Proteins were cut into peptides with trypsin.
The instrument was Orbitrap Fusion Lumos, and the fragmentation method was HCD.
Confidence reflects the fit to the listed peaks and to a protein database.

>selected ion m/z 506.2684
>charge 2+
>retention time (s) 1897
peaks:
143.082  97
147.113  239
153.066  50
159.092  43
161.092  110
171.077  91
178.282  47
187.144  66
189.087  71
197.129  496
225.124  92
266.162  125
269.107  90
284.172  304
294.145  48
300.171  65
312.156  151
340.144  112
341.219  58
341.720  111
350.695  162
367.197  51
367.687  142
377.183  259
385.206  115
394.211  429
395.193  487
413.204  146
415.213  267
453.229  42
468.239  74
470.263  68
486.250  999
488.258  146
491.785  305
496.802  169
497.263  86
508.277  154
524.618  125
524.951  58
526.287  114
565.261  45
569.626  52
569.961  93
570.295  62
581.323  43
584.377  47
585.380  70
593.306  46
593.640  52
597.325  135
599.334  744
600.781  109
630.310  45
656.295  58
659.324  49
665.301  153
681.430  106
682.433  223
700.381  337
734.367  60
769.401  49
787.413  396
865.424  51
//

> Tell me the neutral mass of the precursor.
The expression (m/z − 1.00728) × 2 evaluates to 1010.522 Da.

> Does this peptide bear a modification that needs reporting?
Yes. The peptide carries the following: cyclisation to pyroglutamate on the N-terminus.

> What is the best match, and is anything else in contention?
(pyro)-QISTLAMHK
ID confidence: 99%

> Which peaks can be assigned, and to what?
- y4, 486.250
- y5, 599.334
- a2, 197.129
- b4-18, 395.193
- y7^2, 394.211
- y7, 787.413
- y6, 700.381
- y2, 284.172
- y3, 415.213
- y1, 147.113
- y6^2, 350.695
- b5-18, 508.277
- b3, 312.156
- b4, 413.204
- b6, 597.325
- y2-18, 266.162
- y7-18^2, 385.206
- b5, 526.287
- int AMH, 340.144
- int ST-28, 161.092
- b2, 225.124
- int ST-18, 171.077
- int MH, 269.107
- prec-18^2, 497.263
- y4-18, 468.239
- int ST, 189.087
- y5^2, 300.171
- b8, 865.424
- y7-18, 769.401
- b3-18, 294.145
- int LAMH, 453.229

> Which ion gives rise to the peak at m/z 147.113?
The ion y1 gives the peak at m/z 147.113; it corresponds to the last residue (K), charge 1+.